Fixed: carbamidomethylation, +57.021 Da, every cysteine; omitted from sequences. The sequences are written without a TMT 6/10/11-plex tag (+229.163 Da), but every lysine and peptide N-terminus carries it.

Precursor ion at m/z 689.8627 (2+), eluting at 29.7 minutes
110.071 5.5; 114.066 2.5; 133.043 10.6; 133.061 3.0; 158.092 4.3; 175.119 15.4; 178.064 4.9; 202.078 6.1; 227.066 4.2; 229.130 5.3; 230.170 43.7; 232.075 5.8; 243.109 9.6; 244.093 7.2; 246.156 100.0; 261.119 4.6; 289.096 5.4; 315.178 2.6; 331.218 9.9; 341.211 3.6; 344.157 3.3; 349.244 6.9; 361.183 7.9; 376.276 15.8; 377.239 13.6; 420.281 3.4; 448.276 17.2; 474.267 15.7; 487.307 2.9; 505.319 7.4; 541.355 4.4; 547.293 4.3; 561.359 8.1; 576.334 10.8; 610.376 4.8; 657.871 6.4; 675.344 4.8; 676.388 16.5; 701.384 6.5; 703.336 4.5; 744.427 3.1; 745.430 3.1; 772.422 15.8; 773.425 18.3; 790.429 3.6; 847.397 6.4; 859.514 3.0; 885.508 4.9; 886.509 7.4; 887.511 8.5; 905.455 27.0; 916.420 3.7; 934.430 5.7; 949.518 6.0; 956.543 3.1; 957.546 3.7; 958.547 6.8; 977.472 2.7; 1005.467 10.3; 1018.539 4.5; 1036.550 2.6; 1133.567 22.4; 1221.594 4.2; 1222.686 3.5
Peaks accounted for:
m/z 158.092: y(1)-NH3
m/z 175.119: y(1)
m/z 229.130: y(2)-NH3
m/z 230.170: whole tag
m/z 246.156: y(2)
m/z 344.157: y(3)-NH3
m/z 349.244: a(1)
m/z 361.183: y(3)
m/z 377.239: b(1)
m/z 420.281: a(2)
m/z 448.276: b(2)
m/z 474.267: y(4)
m/z 561.359: b(3)
m/z 676.388: b(4)
m/z 703.336: y(6)
m/z 772.422: b(5)-H2O
m/z 790.429: b(5)
m/z 905.455: b(6)
m/z 1018.539: b(7)
m/z 1133.567: b(8)
Leading candidate: FAIDNDLN(+0.98)AR
Certainty: firm
Close rivals: none in contention
Modified residues: deamidation on N8
Chemical formula: C57[13C]4H96N15[15N]O20
Calculated monoisotopic mass: 1377.7091 Da
Bonds covered: 9 of 9
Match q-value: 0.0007
Measured neutral mass: 1377.711 Da
Stretches of unproven order: none

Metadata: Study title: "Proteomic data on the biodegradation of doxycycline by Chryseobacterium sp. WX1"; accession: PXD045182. Species of origin: Chryseobacterium sp. P567. Recorded for this sample: strain: WX1; material: cells; time: 24 h; medium: doxycycline degradation medium. The peptides result from digestion with trypsin. Fragmentation by HCD; spectra measured on Orbitrap Exploris 480.